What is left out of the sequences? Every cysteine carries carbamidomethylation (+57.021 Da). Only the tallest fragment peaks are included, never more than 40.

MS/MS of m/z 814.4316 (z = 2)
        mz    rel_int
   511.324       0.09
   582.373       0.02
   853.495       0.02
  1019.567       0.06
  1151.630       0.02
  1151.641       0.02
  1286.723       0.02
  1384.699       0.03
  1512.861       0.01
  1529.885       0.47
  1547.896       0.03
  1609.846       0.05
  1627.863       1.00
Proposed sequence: KRPSLPSSPS(+79.97)PGLPK
Match confidence: 0.85
PTMs: phosphorylation on S10; Elemental formula: C69H119N20O23P; Precursor mass error: -0.5 ppm; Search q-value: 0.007; Neutral mass: 1626.849 Da; Stretches of unproven order: K1-L5, P6-S8, P9-S10, P11-L13, P14-K15
Ions assigned: 1627.86 parent, 511.32 y5, 1019.57 b10-H3PO4, 1384.70 b13, 1286.72 b13-H3PO4, 582.37 b5, 853.50 b8

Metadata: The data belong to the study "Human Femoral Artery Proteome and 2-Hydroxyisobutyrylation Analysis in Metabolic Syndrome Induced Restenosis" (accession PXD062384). Taxonomy: Homo sapiens. The digestion used trypsin. Acquisition instrument: timsTOF Pro. The software merged each recognised isotope cluster into one peak at charge 1.